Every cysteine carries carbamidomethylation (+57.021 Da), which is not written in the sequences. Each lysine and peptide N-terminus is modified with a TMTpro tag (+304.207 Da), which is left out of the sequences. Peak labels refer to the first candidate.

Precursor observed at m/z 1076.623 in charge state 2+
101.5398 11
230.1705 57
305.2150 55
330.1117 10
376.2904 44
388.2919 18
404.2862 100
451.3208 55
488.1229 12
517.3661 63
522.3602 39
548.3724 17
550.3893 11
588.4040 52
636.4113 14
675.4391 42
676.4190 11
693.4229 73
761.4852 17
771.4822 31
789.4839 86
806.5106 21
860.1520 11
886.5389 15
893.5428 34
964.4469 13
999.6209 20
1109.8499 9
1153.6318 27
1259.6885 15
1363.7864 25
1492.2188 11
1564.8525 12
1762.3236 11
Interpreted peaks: 451.3208 -> y1 +K; 522.3602 -> y2 +A; 636.4113 -> y3 +N; 693.4229 -> y4 +G; 806.5106 -> y5 +I; 893.5428 -> y6 +S; 1153.6318 -> y8 +ME; 1363.7864 -> y10 +PI; 1564.8525 -> y12 +SN; 404.2862 -> b1 +V; 517.3661 -> b2 +L; 588.4040 -> b3 +A; 675.4391 -> b4 +S; 789.4839 -> b5 +N; 886.5389 -> b6 +P; 999.6209 -> b7 +I; 1259.6885 -> b9 +ME; 771.4822 -> b5-H2O; 376.2904 -> a1; 761.4852 -> a5; 305.2150 -> cleaved tag
Putative peptide: VLASNPIMESIGNAK
Probability correct: 0.99
Share of listed intensity explained: 81%
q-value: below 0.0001
Protein's organism: Mus musculus
Observed mass: 2151.231 Da

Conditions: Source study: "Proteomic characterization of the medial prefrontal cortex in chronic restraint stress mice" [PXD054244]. The sample was obtained from Mus musculus. Sample details: material: medial prefrontal cortex. Protease for the digest: trypsin. For these measurements the instrument was Orbitrap Fusion Lumos.